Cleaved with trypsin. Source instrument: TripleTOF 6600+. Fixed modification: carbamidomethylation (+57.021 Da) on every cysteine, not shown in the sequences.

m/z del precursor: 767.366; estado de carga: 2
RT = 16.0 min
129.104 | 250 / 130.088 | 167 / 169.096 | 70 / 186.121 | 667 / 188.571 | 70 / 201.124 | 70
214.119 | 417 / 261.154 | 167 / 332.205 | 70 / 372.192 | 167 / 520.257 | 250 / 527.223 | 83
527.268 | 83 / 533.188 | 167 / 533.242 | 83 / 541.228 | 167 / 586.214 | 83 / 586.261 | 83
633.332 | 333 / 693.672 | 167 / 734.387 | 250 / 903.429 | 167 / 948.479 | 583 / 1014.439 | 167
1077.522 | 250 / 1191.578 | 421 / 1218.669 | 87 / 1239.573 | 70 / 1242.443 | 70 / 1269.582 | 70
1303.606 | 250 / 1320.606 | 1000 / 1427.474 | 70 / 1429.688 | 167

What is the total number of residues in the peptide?
Residues: 14.

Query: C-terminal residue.
Lysine, K.

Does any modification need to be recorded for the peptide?
No reportable modification.

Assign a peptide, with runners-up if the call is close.
1. NVENEDVTLMGANK (prob. 99%)

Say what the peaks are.
y1-NH3 (130.088) | a2 (186.121) | internal VT (201.124) | b2 (214.119) | y2 (261.154) | y4-NH3 (372.192) | y5 (520.257) | y6 (633.332) | y7 (734.387) | y9 (948.479) | y10 (1077.522) | y11 (1191.578) | y12-NH3 (1303.606) | y12 (1320.606)

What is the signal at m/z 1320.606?
m/z 1320.606, ion y12, the last 12 residues (ENEDVTLMGANK), charge 1+.

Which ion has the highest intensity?
m/z 1320.606, ion y12, the last 12 residues (ENEDVTLMGANK), charge 1+.

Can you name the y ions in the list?
y2, y5, y6, y7, y9, y10, y11 and y12.